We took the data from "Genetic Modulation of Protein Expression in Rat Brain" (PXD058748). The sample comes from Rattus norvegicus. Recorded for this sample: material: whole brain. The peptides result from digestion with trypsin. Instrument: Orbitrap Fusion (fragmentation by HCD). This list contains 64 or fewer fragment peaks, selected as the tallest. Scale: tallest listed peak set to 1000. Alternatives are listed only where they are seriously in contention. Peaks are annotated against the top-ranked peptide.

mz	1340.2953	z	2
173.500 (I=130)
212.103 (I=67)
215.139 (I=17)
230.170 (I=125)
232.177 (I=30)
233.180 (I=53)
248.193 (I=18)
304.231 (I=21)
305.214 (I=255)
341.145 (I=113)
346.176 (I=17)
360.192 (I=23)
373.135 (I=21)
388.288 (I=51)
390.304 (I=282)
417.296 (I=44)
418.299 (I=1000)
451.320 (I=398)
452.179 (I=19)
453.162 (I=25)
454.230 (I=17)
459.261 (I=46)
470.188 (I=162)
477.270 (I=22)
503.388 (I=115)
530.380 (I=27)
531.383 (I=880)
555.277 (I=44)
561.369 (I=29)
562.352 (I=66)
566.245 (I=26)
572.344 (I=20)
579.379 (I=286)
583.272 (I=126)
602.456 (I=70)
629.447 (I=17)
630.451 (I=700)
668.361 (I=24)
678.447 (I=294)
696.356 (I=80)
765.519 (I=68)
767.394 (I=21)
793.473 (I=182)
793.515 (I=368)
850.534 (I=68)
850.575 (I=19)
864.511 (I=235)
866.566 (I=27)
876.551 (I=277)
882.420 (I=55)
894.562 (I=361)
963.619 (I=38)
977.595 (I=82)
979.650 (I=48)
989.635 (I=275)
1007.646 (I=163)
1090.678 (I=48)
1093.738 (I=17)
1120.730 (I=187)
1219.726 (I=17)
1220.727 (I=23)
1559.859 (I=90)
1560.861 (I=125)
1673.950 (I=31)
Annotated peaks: 451.320 = y1; 579.379 = y2; 678.447 = y3; 793.473 = y4; 864.511 = y5; 977.595 = y6; 1090.678 = y7; 1219.726 = y8; 1559.859 = y11; 418.299 = b1; 531.383 = b2; 630.451 = b3; 793.515 = b4; 894.562 = b5; 1007.646 = b6; 1120.730 = b7; 561.369 = y2-H2O; 562.352 = y2-NH3; 876.551 = b5-H2O; 989.635 = b6-H2O; 390.304 = a1; 503.388 = a2; 602.456 = a3; 765.519 = a4; 866.566 = a5; 979.650 = a6; 212.103 = PN internal; 215.139 = TI internal; 341.145 = PNE internal; 373.135 = NEE internal; 454.230 = LPNE internal; 470.188 = PNEE internal; 477.270 = IVYT internal; 583.272 = PNEEL internal; 696.356 = PNEELI internal; 305.214 = tag ion; 1220.727 = y8 13C; 1560.861 = y11 13C
Shortlist:
  [+304.2071]-LIVYTILPNEELIADVQK[+304.2071] - secure
Mass error: +0.2 ppm | Residues whose order the peaks leave open: P8-E10